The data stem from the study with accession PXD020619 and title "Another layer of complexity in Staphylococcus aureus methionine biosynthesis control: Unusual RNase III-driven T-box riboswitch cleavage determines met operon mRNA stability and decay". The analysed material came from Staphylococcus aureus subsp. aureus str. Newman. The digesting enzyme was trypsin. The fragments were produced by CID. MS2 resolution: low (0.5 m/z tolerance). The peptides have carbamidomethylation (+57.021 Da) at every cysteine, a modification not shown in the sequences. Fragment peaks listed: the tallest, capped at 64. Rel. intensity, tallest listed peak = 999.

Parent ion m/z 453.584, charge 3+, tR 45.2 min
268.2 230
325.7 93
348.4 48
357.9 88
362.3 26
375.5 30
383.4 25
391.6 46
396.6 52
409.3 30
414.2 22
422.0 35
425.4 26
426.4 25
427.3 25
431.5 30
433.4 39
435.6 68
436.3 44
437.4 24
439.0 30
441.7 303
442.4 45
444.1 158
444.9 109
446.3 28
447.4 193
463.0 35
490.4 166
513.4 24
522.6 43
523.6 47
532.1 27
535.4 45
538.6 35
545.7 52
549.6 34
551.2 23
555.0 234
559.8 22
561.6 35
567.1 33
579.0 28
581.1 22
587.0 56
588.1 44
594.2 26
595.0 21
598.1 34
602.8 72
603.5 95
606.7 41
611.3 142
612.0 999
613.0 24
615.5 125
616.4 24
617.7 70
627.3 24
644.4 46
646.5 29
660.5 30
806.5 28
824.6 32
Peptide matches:
* K(+8)NESLEDALR(+10)R(+10) [firm, 98%]
Modified residues: a heavy SILAC label on K1, a heavy SILAC label on R10 and a heavy SILAC label on R11
Monoisotopic mass: 1357.7308 Da
Matched intensity: 37%
Cleavages seen: 5 of 10
Protein's organism: Staphylococcus aureus
Neutral mass: 1357.730 Da
What each peak is: 612.0 (y10++) | 555.0 (y9++) | 268.2 (y4++) | 490.4 (y8++) | 325.7 (y5++) | 535.4 (y4)